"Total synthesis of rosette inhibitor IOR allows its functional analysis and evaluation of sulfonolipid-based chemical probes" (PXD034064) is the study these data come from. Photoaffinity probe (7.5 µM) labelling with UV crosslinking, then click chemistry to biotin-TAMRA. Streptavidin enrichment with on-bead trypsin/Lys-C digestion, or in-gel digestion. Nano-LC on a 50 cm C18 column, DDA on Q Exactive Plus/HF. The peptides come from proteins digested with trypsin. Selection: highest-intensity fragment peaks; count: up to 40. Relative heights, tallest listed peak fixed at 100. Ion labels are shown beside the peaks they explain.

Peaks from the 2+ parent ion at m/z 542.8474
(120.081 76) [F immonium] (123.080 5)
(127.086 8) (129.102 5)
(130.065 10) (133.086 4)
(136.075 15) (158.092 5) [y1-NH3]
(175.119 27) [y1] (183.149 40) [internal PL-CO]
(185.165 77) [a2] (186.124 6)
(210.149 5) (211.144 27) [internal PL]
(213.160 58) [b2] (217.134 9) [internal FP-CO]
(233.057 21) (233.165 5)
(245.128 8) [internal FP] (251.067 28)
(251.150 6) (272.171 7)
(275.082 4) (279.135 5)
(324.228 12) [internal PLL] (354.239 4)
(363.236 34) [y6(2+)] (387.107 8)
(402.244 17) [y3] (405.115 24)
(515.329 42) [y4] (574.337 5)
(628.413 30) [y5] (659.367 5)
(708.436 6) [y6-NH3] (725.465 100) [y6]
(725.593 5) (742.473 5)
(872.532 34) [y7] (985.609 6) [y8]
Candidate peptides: {"VLFPLLVQR": 0.99}
Modified residues: none | Precursor error: -0.2 ppm | Intensity explained: 76% | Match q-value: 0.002 | From protein: THO complex subunit 1 (PTSG_04478, F2U8P0) | Species: Salpingoeca rosetta | Precursor neutral mass: 1083.680 Da